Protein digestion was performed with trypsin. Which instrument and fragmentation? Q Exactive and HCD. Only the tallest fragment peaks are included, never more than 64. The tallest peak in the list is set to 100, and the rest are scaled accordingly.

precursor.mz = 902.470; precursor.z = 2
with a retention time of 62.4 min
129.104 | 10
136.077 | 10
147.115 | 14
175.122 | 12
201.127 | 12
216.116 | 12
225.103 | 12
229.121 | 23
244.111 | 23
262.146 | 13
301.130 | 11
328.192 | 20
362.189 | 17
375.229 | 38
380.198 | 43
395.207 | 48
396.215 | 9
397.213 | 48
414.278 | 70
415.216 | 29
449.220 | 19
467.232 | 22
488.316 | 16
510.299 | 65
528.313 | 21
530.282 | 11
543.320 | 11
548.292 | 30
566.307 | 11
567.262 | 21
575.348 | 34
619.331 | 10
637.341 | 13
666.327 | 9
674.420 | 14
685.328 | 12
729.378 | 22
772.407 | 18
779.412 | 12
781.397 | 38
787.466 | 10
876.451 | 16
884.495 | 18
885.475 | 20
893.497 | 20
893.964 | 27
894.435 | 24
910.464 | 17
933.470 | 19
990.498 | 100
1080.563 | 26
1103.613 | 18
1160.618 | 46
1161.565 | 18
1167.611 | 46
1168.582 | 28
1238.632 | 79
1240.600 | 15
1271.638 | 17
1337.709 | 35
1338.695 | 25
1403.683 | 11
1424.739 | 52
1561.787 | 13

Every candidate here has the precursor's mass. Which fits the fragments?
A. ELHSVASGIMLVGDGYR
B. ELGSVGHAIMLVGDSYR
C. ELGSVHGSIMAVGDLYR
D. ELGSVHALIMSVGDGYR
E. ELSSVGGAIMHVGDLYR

A

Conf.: very high, 99%
Peak labels:
136.077: imm Y
175.122: y1
362.189: b3-18
380.198: b3
395.207: y3
449.220: b4-18
467.232: b4
548.292: b5-18
566.307: b5
567.262: y5
619.331: b12^2
637.341: b6
666.327: y6
772.407: y15-18^2
779.412: y7
781.397: b8
876.451: b9-18
893.964: precursor-17^2
910.464: y8
1080.563: y10
1167.611: y11
1238.632: y12
1337.709: y13
1424.739: y14
1561.787: y15